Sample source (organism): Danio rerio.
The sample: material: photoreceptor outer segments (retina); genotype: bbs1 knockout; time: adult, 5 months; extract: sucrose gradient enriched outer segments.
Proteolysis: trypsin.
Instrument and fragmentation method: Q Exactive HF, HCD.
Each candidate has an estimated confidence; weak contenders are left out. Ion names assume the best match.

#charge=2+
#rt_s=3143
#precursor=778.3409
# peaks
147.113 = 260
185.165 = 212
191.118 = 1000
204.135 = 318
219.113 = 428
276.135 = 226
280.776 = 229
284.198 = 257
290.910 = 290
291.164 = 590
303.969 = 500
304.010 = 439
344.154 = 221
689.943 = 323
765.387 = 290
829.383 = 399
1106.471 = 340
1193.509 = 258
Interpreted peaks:
  147.113 y1 +K
  204.135 y2 +G
  291.164 y3 +S
  829.383 y7
  1106.471 y9 +YN
  1193.509 y10 +S
  219.113 b2 +AF
  276.135 b3 +G
  191.118 a2
Shortlist:
1. AFGSSYNYM(+15.99)DISGK (prob. 99%)
Modified residues: oxidation on M9; Molecular formula: C68H98N16O24S; Calculated mass: 1554.6661 Da; Bonds covered: 8 of 13; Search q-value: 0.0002; Source protein: Reticulon (rtn1b, F1R540); Protein positions: 161-174; Organism: Danio rerio; Measured neutral mass: 1554.667 Da